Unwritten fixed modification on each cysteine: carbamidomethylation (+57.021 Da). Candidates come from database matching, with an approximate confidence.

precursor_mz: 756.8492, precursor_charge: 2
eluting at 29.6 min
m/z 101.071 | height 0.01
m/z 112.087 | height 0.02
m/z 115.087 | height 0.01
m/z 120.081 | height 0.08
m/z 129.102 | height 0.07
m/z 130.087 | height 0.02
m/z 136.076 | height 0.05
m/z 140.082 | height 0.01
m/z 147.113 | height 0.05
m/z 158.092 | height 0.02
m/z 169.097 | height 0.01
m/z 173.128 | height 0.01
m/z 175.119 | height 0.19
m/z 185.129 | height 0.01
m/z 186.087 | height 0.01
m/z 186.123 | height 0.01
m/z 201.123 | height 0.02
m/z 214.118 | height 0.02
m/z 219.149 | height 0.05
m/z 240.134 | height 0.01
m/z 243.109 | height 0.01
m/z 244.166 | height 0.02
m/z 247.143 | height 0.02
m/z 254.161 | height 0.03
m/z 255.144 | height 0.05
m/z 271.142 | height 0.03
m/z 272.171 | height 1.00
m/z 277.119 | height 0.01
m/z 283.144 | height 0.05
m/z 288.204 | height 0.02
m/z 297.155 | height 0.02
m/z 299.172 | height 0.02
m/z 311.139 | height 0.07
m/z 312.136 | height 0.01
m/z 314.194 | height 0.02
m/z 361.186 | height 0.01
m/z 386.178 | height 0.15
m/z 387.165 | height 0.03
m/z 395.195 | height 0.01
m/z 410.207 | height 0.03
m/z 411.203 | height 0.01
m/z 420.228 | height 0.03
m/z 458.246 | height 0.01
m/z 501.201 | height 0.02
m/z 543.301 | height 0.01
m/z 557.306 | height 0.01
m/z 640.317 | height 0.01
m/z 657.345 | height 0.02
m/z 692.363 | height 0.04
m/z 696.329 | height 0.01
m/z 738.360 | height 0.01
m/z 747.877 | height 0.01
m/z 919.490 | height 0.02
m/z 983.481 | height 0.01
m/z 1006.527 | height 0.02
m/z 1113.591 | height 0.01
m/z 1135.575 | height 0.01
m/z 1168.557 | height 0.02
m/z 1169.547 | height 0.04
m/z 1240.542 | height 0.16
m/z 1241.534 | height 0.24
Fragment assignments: no ion series assigned
Top candidate: unassigned

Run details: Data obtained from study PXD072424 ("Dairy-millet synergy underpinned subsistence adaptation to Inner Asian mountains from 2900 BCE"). Taxonomy: Homo sapiens. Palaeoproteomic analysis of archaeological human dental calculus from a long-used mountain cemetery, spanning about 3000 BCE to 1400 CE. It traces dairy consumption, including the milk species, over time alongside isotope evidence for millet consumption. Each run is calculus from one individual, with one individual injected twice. The sample: material: dental calculus; extract: EDTA demineralization, FASP tryptic digest. Digestion protease: trypsin. Analysis was carried out on Q Exactive HF.